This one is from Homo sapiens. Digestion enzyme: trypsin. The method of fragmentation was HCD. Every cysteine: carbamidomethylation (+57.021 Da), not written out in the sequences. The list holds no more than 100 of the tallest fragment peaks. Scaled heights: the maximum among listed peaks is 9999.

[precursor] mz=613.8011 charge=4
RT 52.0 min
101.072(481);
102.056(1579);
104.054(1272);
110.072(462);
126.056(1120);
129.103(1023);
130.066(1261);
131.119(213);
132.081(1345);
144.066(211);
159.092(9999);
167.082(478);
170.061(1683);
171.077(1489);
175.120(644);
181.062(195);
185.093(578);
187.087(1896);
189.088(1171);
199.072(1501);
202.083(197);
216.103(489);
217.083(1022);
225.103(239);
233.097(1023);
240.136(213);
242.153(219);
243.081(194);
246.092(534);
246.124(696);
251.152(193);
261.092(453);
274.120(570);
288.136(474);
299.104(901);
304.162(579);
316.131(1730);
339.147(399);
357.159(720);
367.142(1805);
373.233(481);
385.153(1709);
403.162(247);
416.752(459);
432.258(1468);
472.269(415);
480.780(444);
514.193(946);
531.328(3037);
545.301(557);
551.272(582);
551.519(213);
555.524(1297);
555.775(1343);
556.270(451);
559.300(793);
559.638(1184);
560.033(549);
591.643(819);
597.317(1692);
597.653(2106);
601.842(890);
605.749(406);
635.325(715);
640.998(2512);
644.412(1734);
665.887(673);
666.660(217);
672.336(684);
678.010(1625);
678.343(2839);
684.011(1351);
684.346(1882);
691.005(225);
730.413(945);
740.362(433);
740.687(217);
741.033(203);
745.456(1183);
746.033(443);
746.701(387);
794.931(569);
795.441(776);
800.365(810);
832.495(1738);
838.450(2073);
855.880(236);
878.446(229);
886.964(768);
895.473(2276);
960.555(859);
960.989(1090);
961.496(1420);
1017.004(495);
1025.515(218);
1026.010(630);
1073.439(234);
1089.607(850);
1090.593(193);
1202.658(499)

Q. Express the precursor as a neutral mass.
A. Subtract 1.00728 from the m/z and multiply the result by 4: 2451.175 Da.

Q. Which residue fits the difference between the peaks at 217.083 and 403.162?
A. Subtraction gives 186.079, which matches the residue mass of tryptophan (W) (186.079).

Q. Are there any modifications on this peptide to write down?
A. None.

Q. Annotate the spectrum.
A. [(175.12, "y1+ +R"), (304.16, "y2+ +E"), (432.26, "y3+ +K"), (531.33, "y4+ +V"), (644.41, "y5+ +I"), (745.46, "y6+ +T"), (373.23, "y6++"), (832.50, "y7+ +S"), (416.75, "y7++"), (960.56, "y8+ +Q"), (480.78, "y8++"), (545.30, "y9++ +E"), (601.84, "y10++ +L"), (665.89, "y11++ +K"), (730.41, "y12++ +E"), (794.93, "y13++ +E"), (838.45, "y14++ +S"), (559.30, "y14+++"), (895.47, "y15++ +N"), (597.32, "y15+++"), (960.99, "y16++ +M"), (641.00, "y16+++"), (1025.52, "y17++ +E"), (684.01, "y17+++"), (746.03, "y18+++ +W"), (217.08, "b2+ +ES"), (403.16, "b3+ +W"), (472.27, "y8-NH3++"), (886.96, "y15-NH3++"), (1017.00, "y17-NH3++"), (199.07, "b2-H2O+"), (385.15, "b3-H2O+"), (514.19, "b4-H2O+"), (102.06, "a1+"), (189.09, "a2+"), (202.08, "int(NS)"), (233.10, "int(EM-CO)"), (243.08, "int(EM-H2O)"), (246.09, "int(MN)"), (246.12, "int(SW-CO)"), (261.09, "int(EM)"), (274.12, "int(SW)"), (288.14, "int(WE-CO)"), (316.13, "int(WE)"), (101.07, "Imm-Q"), (104.05, "Imm-M"), (159.09, "Imm-W"), (559.64, "y14+++ isotope"), (597.65, "y15+++ isotope"), (684.35, "y17+++ isotope"), (961.50, "y16++ isotope")]

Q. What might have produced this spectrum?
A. ESWEMNSEEKLEQSTIVKER
Probability: 99%
Alternative assignments: none in contention

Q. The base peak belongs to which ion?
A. Identity of m/z 159.092: Imm-W - the immonium ion of tryptophan.

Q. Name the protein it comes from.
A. Peptidyl-prolyl cis-trans isomerase FKBP4 (FKBP4, Q02790), residues 257 to 276.